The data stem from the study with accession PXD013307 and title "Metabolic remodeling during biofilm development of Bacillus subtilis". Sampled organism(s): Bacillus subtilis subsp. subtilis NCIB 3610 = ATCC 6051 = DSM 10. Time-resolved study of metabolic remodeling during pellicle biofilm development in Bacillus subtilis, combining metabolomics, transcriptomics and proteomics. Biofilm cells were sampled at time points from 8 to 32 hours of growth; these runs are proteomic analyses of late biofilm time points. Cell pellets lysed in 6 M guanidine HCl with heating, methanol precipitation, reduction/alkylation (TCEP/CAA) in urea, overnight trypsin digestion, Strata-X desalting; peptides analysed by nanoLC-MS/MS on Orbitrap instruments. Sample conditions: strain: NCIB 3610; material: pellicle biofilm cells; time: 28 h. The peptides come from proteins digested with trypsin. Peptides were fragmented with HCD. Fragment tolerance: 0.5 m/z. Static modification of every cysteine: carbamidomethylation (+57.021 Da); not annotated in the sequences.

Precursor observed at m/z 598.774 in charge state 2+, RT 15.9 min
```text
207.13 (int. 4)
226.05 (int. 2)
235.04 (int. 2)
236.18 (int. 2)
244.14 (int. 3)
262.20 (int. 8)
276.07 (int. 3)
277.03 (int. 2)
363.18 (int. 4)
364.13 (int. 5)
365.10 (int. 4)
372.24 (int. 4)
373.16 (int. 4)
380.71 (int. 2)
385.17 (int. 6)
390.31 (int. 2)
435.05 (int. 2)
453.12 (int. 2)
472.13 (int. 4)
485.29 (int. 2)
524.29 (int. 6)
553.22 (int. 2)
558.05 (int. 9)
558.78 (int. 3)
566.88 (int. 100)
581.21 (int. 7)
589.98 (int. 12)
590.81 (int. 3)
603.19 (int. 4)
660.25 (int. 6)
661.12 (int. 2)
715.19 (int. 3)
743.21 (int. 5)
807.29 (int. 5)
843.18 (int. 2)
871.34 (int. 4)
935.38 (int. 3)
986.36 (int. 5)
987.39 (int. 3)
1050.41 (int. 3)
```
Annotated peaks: 262.20 y2 +DK | 363.18 y6++ | 385.17 b3 +RVE | 472.13 b4 +S | 603.19 b5 +M | 660.25 b6 +G | 807.29 b7 +M[Oxidation] | 935.38 b8 +Q | 1050.41 b9 +D | 244.14 y2-H2O | 373.16 y3-NH3 | 589.98 parent-H2O++ | 661.12 b6 iso1
Call: RVESMGM[Oxidation]QDK
Match probability: 85%
Not ruled out: RVESM[Oxidation]GMQDK (10%)
Chemical formula: C46H81N15O18S2 | Backbone bonds with an ion: 7 of 9 | Organism: Bacillus subtilis | Observed mass: 1195.533 Da | Order not fixed by the main ion series: R1-E3